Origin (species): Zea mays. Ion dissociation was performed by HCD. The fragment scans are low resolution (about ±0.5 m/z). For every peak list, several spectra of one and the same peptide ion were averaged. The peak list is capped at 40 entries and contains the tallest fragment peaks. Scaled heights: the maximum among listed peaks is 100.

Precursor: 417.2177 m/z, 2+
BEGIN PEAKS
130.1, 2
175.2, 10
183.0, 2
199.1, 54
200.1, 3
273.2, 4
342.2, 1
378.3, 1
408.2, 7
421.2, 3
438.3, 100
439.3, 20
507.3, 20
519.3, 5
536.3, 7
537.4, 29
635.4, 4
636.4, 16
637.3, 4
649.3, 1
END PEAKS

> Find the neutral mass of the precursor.
M = (m/z − 1.00728) × 2 = 832.421 Da.

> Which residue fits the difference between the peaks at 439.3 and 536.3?
The interval measures 97.0 and matches proline (P), residue mass 97.1.

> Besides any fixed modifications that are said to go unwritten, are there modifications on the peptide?
Affirmative: phosphorylation on S5.

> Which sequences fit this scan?
VVVPS[Phospho]PR [confident, 99%]

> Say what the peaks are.
175.2 (y1) | 439.3 (y3) | 536.3 (y4) | 635.4 (y5) | 199.1 (b2) | 421.2 (y3-H2O) | 438.3 (y4-H3PO4) | 519.3 (y4-NH3) | 537.4 (y5-H3PO4) | 636.4 (y6-H3PO4) | 408.2 (prec-H2O 2+) | 637.3 (y6-H3PO4 isotope)

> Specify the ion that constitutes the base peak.
It is y4-H3PO4 at m/z 438.3: the last 4 residues (PSPR), charge 1+ after loss of phosphoric acid.

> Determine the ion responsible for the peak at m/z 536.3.
m/z: 536.3 | Ion: y4 | Description: the last 4 residues (PSPR), charge 1+

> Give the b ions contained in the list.
b2.